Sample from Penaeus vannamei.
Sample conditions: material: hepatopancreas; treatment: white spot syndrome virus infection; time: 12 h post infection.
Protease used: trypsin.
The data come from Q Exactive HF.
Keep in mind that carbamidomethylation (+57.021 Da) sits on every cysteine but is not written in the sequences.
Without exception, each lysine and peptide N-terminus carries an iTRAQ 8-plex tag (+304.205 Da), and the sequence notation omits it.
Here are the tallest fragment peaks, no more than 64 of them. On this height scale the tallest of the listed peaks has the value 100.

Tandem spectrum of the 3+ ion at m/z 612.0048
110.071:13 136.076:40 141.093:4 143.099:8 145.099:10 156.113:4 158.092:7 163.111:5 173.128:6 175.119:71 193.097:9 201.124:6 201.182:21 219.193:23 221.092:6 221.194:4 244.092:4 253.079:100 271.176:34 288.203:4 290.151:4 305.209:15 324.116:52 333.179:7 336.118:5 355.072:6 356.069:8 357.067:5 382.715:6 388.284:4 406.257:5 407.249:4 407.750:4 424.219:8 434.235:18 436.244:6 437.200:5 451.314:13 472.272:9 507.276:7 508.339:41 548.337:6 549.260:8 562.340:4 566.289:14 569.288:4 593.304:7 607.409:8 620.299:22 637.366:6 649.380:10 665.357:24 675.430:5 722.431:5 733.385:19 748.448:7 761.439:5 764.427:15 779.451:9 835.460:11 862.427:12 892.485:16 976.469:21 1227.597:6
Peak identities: y1 +K at 451.314 | y2 +G at 508.339 | y3 +V at 607.409 | y4 +D at 722.431 | y5 +G at 779.451 | b1 +T at 406.257 | b2 +C at 566.289 | b3 +V at 665.357 | b4 +V at 764.427 | b5 +A at 835.460 | b6 +G at 892.485 | b9 +YGD at 1227.597 | y5-H2O at 761.439 | a3 at 637.366 | internal YGD at 336.118 | imm(Y) at 136.076 | tag ion at 305.209
Top hit: TCVVAGYGDVGK (0.99)
Molecular formula: C66[13C]14H132N20[15N]2O24S; Theoretical neutral mass: 1832.9916 Da; Error: +0.5 ppm; Backbone bonds with an ion: 11 of 11; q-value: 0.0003